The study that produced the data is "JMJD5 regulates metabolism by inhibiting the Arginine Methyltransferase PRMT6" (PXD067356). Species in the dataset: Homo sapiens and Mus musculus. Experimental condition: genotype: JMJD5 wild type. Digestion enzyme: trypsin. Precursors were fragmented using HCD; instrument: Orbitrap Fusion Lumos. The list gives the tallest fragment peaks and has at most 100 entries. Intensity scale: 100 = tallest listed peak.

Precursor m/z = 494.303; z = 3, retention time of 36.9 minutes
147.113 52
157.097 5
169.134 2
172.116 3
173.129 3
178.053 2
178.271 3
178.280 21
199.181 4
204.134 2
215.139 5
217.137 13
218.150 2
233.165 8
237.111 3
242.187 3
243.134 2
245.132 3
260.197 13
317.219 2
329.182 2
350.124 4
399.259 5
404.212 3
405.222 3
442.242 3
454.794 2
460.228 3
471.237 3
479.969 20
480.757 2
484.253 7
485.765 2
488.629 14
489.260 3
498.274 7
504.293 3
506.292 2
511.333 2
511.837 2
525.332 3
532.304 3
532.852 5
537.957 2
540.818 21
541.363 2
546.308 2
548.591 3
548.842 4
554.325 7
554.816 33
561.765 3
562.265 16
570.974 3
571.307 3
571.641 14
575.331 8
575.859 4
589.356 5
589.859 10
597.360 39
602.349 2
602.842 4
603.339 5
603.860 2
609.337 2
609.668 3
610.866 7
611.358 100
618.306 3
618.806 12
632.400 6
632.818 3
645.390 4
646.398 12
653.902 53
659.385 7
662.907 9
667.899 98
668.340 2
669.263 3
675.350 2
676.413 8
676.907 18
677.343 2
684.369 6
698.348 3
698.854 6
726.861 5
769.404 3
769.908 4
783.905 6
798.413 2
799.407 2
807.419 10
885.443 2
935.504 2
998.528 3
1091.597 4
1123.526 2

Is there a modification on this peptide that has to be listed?
Affirmative: carbamylation on the N-terminus.

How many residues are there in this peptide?
The peptide has 12 residues.

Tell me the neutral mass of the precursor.
1479.887 Da, obtained as 3 × (m/z − 1.00728).

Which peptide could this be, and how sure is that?
(+43.01)-LENPRRVSILLK (90%)

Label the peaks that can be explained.
b10²⁺: 611.358
b11²⁺: 667.899
y11-H2O²⁺: 653.902
y1: 147.113
b9²⁺: 554.816
precursor-NH3³⁺: 488.629
y2: 260.197
y11²⁺: 662.907
b11-NH3²⁺: 659.385
b8²⁺: 498.274
y10³⁺: 399.259
b1: 157.097
y9-NH3²⁺: 532.852
b10-NH3²⁺ isotope: 603.339
b10-NH3²⁺: 602.842
b9-NH3: 1091.597
y2-H2O: 242.187
b6²⁺: 405.222
y9²⁺: 541.363
b10-H2O²⁺: 602.349